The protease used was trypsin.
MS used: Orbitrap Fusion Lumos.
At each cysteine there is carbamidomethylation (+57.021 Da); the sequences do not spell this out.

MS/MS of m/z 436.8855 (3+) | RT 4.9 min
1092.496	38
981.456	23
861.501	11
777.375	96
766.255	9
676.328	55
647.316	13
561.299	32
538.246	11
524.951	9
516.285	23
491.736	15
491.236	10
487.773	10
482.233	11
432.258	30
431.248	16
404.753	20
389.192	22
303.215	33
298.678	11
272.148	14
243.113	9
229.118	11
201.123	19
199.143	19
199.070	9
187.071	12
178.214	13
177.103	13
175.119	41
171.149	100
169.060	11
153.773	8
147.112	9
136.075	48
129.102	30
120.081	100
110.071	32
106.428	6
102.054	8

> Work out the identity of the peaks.
175.119 = y1; 303.215 = y2; 432.258 = y3; 561.299 = y4; 676.328 = y5; 777.375 = y6; 389.192 = y6++; 981.456 = y8; 491.236 = y8++; 199.143 = b2; 272.148 = y4-H2O++; 482.233 = y8-H2O++; 1092.496 = y9-H2O; 171.149 = a2; 169.060 = internal EG-H2O; 187.071 = internal EG; 201.123 = internal VE-CO; 229.118 = internal VE; 102.054 = imm E; 120.081 = imm F

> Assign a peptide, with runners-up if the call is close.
{"VVEGFTDEEKR": 0.99}

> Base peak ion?
That peak, m/z 171.149, is a2: the first 2 residues (VV), charge 1+, minus CO.